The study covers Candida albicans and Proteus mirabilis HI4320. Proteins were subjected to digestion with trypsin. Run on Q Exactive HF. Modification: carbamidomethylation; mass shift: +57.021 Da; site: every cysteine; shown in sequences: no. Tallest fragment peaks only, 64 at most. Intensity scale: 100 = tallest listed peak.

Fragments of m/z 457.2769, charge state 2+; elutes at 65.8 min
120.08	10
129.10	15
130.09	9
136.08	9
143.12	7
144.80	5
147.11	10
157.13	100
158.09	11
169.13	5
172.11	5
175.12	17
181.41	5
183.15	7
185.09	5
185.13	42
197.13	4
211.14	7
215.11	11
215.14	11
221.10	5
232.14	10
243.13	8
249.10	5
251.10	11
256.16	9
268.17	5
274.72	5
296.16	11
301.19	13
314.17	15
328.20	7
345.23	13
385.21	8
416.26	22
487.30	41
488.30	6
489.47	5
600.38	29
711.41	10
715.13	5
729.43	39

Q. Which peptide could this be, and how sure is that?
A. {"AIELAALGR": "very strong"}

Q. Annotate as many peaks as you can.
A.
a2 157.13
y1-NH3 158.09
y1 175.12
b2 185.13
y2-NH3 215.11
int(IE-CO) 215.14
y2 232.14
int(IE) 243.13
int(LAA) 256.16
b3-H2O 296.16
b3 314.17
y3-NH3 328.20
y3 345.23
int(ELAA) 385.21
y4 416.26
y5 487.30
y6 600.38
y7-H2O 711.41
y7 729.43